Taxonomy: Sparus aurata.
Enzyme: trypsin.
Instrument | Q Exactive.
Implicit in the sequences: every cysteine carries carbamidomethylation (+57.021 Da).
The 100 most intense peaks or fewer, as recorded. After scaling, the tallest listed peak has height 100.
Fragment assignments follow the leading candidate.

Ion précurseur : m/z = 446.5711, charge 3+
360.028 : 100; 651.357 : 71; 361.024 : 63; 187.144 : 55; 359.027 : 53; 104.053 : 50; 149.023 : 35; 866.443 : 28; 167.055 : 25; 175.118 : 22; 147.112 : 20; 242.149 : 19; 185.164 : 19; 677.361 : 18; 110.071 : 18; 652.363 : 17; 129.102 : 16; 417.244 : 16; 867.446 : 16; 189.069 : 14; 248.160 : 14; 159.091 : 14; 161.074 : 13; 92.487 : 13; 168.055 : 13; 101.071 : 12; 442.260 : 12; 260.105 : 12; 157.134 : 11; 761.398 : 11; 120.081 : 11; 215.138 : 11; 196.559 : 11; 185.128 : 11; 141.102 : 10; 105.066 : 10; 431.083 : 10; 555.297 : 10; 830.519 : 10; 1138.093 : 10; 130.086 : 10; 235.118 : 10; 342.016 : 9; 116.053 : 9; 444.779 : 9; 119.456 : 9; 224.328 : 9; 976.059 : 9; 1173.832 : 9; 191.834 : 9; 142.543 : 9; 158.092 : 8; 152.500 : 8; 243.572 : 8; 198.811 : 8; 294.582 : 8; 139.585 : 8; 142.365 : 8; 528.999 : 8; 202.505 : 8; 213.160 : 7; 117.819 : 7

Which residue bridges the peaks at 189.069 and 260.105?
Gap 71.036: alanine (A), residue mass 71.037.

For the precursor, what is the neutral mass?
The neutral mass is 1336.691 Da, from (m/z − 1.00728) × 3.

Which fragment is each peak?
ion	m/z
y1	175.118
y3	417.244
y5	651.357
y7	866.443
b2	189.069
b3	260.105
y1-NH3	158.092
y6-H2O	761.398
a2	161.074
int. GAL	242.149
Imm-Q	101.071
Imm-M	104.053
Imm-H	110.071
y5+i	652.363
y7+i	867.446

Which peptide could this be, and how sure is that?
- MGALVSQPHLER	firm, 99%

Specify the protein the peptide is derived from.
Aldehyde dehydrogenase 9 family, member A1b (aldh9a1b, A0A671UQF3), residues 355 to 366.